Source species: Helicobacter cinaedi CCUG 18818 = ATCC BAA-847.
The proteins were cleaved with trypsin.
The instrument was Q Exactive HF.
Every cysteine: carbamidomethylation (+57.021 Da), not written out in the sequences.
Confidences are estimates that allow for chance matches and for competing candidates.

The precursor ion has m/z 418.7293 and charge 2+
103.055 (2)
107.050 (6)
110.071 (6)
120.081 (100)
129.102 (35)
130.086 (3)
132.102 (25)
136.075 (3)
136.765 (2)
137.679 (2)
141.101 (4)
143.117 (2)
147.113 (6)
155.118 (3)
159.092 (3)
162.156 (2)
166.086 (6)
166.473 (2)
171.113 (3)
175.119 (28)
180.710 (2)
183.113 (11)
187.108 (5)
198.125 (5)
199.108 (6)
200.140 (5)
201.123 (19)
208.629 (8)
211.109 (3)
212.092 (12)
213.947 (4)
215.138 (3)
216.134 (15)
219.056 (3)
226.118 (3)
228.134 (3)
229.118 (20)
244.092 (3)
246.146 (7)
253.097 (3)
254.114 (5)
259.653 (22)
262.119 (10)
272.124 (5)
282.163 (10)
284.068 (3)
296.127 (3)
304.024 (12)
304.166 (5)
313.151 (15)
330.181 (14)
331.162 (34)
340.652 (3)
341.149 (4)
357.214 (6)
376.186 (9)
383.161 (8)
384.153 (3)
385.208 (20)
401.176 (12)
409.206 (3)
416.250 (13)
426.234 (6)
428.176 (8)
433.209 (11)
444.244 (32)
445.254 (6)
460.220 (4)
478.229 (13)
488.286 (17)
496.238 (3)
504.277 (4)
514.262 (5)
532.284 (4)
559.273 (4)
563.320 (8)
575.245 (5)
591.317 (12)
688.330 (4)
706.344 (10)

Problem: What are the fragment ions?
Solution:
mz,ion
132.102,y1
246.146,y2
216.134,b2
331.162,b3
444.244,b4
591.317,b5
228.134,y2-H2O
229.118,y2-NH3
376.186,y3-NH3
488.286,y4-H2O
198.125,b2-H2O
199.108,b2-NH3
313.151,b3-H2O
426.234,b4-H2O
688.330,b6-NH3
416.250,a4
563.320,a5
357.214,KDI internal
120.081,immonium F

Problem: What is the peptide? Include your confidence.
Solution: SKDIFNL (0.98)